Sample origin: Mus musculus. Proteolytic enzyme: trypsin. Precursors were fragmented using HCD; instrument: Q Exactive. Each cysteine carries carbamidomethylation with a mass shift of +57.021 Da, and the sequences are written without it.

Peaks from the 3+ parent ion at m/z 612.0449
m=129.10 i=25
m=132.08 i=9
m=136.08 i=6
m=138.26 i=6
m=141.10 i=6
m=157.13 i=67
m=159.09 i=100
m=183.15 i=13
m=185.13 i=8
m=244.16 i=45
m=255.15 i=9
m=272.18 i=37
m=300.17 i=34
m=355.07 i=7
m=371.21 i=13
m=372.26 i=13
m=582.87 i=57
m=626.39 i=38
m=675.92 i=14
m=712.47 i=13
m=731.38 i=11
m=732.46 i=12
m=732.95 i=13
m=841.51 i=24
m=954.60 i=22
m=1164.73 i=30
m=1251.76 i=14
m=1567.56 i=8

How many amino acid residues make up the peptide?
Number of residues: 16.

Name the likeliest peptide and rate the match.
1. ALWLVSPLLEVQLKPK: 99%

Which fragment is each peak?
[(129.10, "y1-H2O+"), (157.13, "a2+"), (159.09, "imm. W"), (185.13, "b2+"), (244.16, "y2+"), (272.18, "internal LW-CO"), (300.17, "internal LW"), (371.21, "b3+"), (372.26, "y3+"), (582.87, "y10++"), (626.39, "y11++"), (675.92, "y12++"), (712.47, "y6+"), (732.46, "y13++"), (841.51, "y7+"), (954.60, "y8+"), (1164.73, "y10+"), (1251.76, "y11+")]

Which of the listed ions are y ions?
y2, y3, y6, y7, y8, y10, y11, y12 and y13.

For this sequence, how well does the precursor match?
Calc. m/z 612.0449, error 0.0 ppm.